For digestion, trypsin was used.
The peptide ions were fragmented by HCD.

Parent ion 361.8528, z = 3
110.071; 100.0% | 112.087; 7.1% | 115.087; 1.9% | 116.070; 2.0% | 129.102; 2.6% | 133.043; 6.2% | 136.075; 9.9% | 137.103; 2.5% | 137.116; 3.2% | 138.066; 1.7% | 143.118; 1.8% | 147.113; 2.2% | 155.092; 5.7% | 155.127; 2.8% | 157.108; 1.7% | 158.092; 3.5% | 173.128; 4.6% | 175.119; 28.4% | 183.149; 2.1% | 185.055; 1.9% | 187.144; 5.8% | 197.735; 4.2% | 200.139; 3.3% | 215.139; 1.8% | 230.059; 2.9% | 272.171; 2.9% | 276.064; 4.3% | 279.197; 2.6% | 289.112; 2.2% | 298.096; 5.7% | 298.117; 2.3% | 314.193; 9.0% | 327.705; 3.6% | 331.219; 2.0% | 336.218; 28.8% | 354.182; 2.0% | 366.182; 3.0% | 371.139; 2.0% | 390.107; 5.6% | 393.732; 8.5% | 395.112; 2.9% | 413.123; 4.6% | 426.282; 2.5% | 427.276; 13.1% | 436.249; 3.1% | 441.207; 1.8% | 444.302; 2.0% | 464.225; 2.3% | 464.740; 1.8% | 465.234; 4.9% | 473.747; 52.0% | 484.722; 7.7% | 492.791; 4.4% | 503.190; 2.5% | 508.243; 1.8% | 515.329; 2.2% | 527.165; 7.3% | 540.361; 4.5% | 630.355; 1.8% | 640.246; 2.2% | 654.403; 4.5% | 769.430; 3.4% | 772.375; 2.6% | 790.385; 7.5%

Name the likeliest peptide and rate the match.
HC[Carbamidomethyl]DNLLRR
Confidence in the match: almost certain, 99%

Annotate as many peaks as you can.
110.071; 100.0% H immonium | 112.087; 7.1% R-NH3 immonium | 115.087; 1.9% ? | 116.070; 2.0% ? | 129.102; 2.6% ? | 133.043; 6.2% C(cam) immonium | 136.075; 9.9% ? | 137.103; 2.5% ? | 137.116; 3.2% ? | 138.066; 1.7% ? | 143.118; 1.8% ? | 147.113; 2.2% ? | 155.092; 5.7% ? | 155.127; 2.8% ? | 157.108; 1.7% y1-H2O | 158.092; 3.5% y1-NH3 | 173.128; 4.6% ? | 175.119; 28.4% y1 | 183.149; 2.1% ? | 185.055; 1.9% ? | 187.144; 5.8% ? | 197.735; 4.2% ? | 200.139; 3.3% ? | 215.139; 1.8% ? | 230.059; 2.9% ? | 272.171; 2.9% ? | 276.064; 4.3% int(C[Carbamidomethyl]D) | 279.197; 2.6% y4++ | 289.112; 2.2% ? | 298.096; 5.7% b2 | 298.117; 2.3% ? | 314.193; 9.0% y2-NH3 | 327.705; 3.6% y5-NH3++ | 331.219; 2.0% y2 | 336.218; 28.8% y5++ | 354.182; 2.0% ? | 366.182; 3.0% ? | 371.139; 2.0% ? | 390.107; 5.6% int(C[Carbamidomethyl]DN) | 393.732; 8.5% y6++ | 395.112; 2.9% b3-H2O | 413.123; 4.6% b3 | 426.282; 2.5% ? | 427.276; 13.1% y3-NH3 | 436.249; 3.1% ? | 441.207; 1.8% ? | 444.302; 2.0% y3 | 464.225; 2.3% ? | 464.740; 1.8% y7-H2O++ | 465.234; 4.9% y7-NH3++ | 473.747; 52.0% y7++ | 484.722; 7.7% ? | 492.791; 4.4% ? | 503.190; 2.5% int(C[Carbamidomethyl]DNL) | 508.243; 1.8% ? | 515.329; 2.2% ? | 527.165; 7.3% b4 | 540.361; 4.5% y4-NH3 | 630.355; 1.8% ? | 640.246; 2.2% b5 | 654.403; 4.5% y5-NH3 | 769.430; 3.4% y6-NH3 | 772.375; 2.6% ? | 790.385; 7.5% ?

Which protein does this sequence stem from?
Acylglycerol kinase, mitochondrial (AGK, Q53H12), residues 33 to 40.

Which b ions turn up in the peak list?
b2, b3, b4 and b5.